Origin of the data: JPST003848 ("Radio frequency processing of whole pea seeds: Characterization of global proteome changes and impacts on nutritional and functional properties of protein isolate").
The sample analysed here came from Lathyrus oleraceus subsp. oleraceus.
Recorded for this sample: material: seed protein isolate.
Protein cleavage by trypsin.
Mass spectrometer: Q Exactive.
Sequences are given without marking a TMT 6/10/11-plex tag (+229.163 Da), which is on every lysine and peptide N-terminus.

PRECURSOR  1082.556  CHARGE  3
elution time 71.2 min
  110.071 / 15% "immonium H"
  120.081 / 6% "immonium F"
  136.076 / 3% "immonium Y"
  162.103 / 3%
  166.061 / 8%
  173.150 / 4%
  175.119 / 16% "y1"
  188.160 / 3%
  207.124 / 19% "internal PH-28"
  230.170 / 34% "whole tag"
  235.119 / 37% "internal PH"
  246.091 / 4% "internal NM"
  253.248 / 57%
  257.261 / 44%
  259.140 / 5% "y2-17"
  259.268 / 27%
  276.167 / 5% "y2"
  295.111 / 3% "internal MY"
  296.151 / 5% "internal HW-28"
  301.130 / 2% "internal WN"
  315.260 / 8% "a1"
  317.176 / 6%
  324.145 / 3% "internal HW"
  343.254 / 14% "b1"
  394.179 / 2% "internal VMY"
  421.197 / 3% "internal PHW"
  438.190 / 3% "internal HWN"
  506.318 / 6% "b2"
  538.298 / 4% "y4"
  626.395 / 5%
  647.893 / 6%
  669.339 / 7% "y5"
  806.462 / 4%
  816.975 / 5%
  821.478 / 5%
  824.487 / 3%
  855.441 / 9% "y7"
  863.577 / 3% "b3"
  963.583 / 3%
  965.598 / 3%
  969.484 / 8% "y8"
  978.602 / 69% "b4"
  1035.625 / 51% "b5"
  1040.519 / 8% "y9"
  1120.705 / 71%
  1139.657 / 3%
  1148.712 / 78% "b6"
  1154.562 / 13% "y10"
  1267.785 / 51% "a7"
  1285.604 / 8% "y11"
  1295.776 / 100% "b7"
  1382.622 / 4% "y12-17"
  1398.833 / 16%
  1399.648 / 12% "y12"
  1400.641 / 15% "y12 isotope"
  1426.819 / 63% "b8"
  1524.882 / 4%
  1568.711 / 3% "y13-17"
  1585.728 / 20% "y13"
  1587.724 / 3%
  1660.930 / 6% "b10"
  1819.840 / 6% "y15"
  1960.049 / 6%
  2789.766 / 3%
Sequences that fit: {"LYKDGIFMPHWNMNANSVMYVTR": "99%"}
Cleavages seen: 19 of 22 | From protein: Cupin type-1 domain-containing protein (KIW84_032049, A0A9D4XTC5) | Species: Pisum sativum | Order not fixed by the main ion series: P9-H10, S17-V18, Y20-V21